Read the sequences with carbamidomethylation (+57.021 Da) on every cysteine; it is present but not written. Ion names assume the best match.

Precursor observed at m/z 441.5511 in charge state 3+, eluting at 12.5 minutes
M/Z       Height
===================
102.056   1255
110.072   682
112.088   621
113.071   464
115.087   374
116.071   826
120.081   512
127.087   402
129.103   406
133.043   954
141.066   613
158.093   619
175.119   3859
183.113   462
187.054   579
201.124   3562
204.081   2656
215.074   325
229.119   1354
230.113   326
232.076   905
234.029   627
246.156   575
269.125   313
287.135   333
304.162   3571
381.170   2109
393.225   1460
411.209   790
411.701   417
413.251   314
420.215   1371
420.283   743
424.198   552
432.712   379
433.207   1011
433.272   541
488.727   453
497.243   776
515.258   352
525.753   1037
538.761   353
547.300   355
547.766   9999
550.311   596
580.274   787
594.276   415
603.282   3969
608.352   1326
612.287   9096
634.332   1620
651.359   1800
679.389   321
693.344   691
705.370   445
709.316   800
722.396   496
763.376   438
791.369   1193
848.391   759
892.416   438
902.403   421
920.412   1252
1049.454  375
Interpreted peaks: 102.056 (E immonium), 112.088 (R-NH3 immonium), 120.081 (F immonium), 158.093 (y1-NH3), 175.119 (y1), 201.124 (a2), 229.119 (b2), 230.113 (internal-TQ), 287.135 (y2-NH3), 304.162 (y2), 433.207 (y3), 488.727 (y7-NH3++), 497.243 (y7++), 515.258 (internal-ETQR), 538.761 (y8-H2O++), 547.766 (y8++), 580.274 (y4), 603.282 (y9-H2O++), 612.287 (y9++), 709.316 (y5), 848.391 (y6-NH3)
Ranked matches:
#1 VETQREFEER | firm
PTMs: none | Chemical formula: C55H87N17O21 | Calculated mass: 1321.6262 Da | Explained intensity: 57% | Bonds covered: 8 of 9 | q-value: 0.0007 | Observed mass: 1321.631 Da | Order taken from the database: Q4-R5

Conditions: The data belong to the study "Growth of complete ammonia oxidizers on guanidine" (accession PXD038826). Sample species: Candidatus Nitrospira inopinata. The proteins were cleaved with trypsin. MS instrument: Q Exactive HF | fragmentation: HCD.